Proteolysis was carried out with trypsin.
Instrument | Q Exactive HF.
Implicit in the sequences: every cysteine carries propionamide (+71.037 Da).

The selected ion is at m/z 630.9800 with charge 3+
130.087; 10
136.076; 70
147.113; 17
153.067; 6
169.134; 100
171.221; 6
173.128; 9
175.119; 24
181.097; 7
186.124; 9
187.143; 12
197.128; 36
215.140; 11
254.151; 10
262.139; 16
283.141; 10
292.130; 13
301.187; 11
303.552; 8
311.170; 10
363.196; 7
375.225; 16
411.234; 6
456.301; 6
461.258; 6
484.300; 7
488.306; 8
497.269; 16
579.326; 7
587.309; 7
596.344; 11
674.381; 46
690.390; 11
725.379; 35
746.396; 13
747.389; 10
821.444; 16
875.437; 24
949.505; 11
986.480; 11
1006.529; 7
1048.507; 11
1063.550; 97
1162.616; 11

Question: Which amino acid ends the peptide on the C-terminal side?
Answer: Lysine, K.

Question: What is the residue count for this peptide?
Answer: It contains 16 residues.

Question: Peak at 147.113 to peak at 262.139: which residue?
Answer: With a residue mass of 115.027, aspartate (D) matches the gap of 115.026.

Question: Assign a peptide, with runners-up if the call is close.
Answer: DGKPVVEYQEEELLDK
Certainty: 99%
Competing matches: none

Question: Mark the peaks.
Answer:
y(1)-NH3	130.09
imm. Y	136.08
y(1)	147.11
y(2)	262.14
b(3)-H2O	283.14
b(7)(2+)	363.20
y(3)	375.23
y(4)	488.31
b(5)	497.27
b(6)	596.34
b(7)	725.38
y(6)	746.40
y(7)	875.44
y(8)-NH3	986.48

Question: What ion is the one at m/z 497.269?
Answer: That peak, m/z 497.269, is b(5): the first 5 residues (DGKPV), charge 1+.

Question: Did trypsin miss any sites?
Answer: Count: 0.

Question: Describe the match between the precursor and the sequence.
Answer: The calculated m/z comes out at 630.9826, for an error of -4.1 ppm.

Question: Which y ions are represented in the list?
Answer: y1, y2, y3, y4, y6 and y7.